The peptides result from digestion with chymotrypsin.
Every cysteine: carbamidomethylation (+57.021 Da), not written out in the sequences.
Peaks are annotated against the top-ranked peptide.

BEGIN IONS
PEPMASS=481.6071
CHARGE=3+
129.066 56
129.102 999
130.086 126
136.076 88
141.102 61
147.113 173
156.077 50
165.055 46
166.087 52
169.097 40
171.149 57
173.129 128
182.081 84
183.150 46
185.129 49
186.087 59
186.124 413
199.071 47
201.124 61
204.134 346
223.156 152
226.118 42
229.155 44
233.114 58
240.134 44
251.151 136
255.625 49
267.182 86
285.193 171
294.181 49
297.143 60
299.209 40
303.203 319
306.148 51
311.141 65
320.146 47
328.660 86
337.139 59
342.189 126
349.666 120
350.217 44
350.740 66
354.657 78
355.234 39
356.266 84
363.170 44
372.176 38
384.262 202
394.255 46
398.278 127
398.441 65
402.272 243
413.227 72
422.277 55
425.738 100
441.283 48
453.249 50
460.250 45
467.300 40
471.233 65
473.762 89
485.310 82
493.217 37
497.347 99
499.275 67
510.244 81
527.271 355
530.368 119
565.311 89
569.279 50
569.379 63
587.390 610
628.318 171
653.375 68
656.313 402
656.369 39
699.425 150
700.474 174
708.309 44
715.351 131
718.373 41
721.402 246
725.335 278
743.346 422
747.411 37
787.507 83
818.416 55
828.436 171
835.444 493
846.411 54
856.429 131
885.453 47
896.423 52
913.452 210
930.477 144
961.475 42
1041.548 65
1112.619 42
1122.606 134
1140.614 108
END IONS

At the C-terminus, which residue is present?
K = lysine.

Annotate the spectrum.
y1: 147.113
y2: 204.134
y3: 303.203
y4: 402.272
y5: 530.368
y6: 587.390
y7: 700.474
y7++: 350.740
y8: 787.507
y8++: 394.255
b2: 186.087
b3: 342.189
b4: 413.227
b5: 527.271
b6: 656.313
b6++: 328.660
b7: 743.346
b7++: 372.176
b8: 856.429
b9: 913.452
b10: 1041.548
b11: 1140.614
y1-H2O: 129.102
y1-NH3: 130.086
y2-H2O: 186.124
y3-H2O: 285.193
y4-H2O: 384.262
b5-NH3: 510.244
b5-NH3++: 255.625
b6-NH3++: 320.146
b7-H2O: 725.335
b7-H2O++: 363.170
b9-NH3: 896.423
b11-H2O: 1122.606
a5: 499.275
a6: 628.318
a7: 715.351
a8: 828.436
a9: 885.453
a11: 1112.619
internal SL-CO: 173.129
internal SL: 201.124
internal LGK: 299.209
internal LGKV: 398.278
internal RANE: 471.233

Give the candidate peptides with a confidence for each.
#1 GQRANESLGKVVGK | 0.99